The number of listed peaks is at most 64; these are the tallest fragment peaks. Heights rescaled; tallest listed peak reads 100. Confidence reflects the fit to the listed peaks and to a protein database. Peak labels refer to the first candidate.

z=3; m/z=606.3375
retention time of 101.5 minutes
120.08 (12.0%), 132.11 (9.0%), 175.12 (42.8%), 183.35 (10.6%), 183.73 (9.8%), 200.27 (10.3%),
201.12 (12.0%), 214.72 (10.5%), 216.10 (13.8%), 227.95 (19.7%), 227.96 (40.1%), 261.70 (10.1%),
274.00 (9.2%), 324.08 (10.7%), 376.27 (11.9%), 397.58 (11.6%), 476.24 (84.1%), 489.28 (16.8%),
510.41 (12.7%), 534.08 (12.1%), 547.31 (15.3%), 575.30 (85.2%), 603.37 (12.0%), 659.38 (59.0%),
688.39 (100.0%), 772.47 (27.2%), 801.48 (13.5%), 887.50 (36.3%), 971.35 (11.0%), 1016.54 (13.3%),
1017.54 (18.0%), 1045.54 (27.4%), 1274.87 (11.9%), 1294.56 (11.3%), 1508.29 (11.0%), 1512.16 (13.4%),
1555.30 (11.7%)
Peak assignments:
y1	175.12
y4	489.28
y6	659.38
y7	772.47
y8	887.50
y9	1016.54
b2	476.24
b3	575.30
b4	688.39
b5	801.48
b7	1045.54
a3	547.31
int. TV	201.12
int. NT	216.10
Top candidate: [TMT6plex]-MDVLIEDLGLNTVR - confident
Calculated mass: 1815.9967 Da

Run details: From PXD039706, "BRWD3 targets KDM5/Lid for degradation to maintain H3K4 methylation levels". Species of origin: Drosophila melanogaster. Sample conditions: material: embryos; time: 18-24 h after egg laying; extract: anti-HA immunoprecipitation; mixed conditions: BRWD3-HA IP and Oregon-R control IP, 3 replicates each. Peptides were produced with trypsin as the protease. Fragment spectra were generated by HCD and measured on Orbitrap Fusion.